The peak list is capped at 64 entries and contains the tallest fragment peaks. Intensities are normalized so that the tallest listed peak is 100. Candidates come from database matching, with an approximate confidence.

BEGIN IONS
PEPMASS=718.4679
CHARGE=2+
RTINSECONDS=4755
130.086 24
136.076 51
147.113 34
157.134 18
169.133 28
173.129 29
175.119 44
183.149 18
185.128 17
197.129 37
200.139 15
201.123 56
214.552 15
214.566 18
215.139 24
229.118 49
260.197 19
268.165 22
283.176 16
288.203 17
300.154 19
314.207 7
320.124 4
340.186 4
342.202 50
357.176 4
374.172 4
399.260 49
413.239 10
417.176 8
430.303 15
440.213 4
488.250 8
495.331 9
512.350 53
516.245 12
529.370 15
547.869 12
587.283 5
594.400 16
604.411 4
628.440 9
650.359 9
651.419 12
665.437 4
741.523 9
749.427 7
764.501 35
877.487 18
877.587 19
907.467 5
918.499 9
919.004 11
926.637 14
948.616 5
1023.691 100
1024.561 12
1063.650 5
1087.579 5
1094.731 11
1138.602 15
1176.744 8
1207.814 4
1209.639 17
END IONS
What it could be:
1. LDLAPGKLVVGIIK, firm
Precursor mass error: +2.7 ppm
Share of listed intensity explained: 50%
Bond coverage: 11 of 13
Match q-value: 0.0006
Peak annotations: 1023.691 [y10], 201.123 [a2], 512.350 [y10 2+], 342.202 [b3], 229.118 [b2], 147.113 [y1], 130.086 [y1-NH3], 300.154 [internal DLA], 260.197 [y2], 157.134 [internal LA-CO], 185.128 [internal LA], 594.400 [internal PGKLVV], 283.176 [internal PGK], 529.370 [y5], 430.303 [y4], 926.637 [y9], 547.869 [y11 2+], 1094.731 [y11], 413.239 [b4], 741.523 [y7], 495.331 [internal PGKLV], 628.440 [y6], 1176.744 [b12], 314.207 [a3], 1063.650 [b11], 604.411 [y12 2+], 1207.814 [y12]

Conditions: The peptides result from digestion with trypsin. Run on Q Exactive.